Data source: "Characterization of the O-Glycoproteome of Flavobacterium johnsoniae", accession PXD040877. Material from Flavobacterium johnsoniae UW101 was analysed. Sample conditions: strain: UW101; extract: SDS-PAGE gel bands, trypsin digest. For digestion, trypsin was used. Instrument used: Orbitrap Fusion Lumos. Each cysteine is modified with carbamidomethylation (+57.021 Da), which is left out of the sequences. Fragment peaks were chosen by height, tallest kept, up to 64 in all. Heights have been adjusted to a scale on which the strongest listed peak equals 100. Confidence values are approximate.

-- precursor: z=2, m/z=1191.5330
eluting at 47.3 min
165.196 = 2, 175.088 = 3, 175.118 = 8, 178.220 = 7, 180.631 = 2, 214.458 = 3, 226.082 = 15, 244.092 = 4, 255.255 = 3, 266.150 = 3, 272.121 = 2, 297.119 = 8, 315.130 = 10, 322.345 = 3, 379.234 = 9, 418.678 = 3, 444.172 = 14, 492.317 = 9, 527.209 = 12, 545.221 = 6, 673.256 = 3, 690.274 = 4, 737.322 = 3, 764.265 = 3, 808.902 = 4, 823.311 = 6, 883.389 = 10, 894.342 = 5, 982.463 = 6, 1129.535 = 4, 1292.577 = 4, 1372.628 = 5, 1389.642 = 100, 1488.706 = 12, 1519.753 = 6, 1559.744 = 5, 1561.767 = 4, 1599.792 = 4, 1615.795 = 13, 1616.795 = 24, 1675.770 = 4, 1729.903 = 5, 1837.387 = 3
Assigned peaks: 175.118 [y1], 226.082 [b2-18], 244.092 [b2], 297.119 [b3-18], 315.130 [b3], 444.172 [b4], 527.209 [b5-18], 545.221 [b5], 690.274 [b6-18], 823.311 [b7], 883.389 [y8], 894.342 [b8], 982.463 [y9], 1129.535 [y10], 1292.577 [y11], 1372.628 [y12-17], 1389.642 [y12], 1488.706 [y13], 1559.744 [y14]
ID: [Acetyl]-NSAETYDAVPYFVFSNSTGDR
Confidence: 90%
Elemental formula: C105H148N26O38
Calculated monoisotopic mass: 2381.0448 Da
Precursor mass error: +2.8 ppm
Share of listed intensity explained: 65%
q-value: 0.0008
Observed mass: 2381.051 Da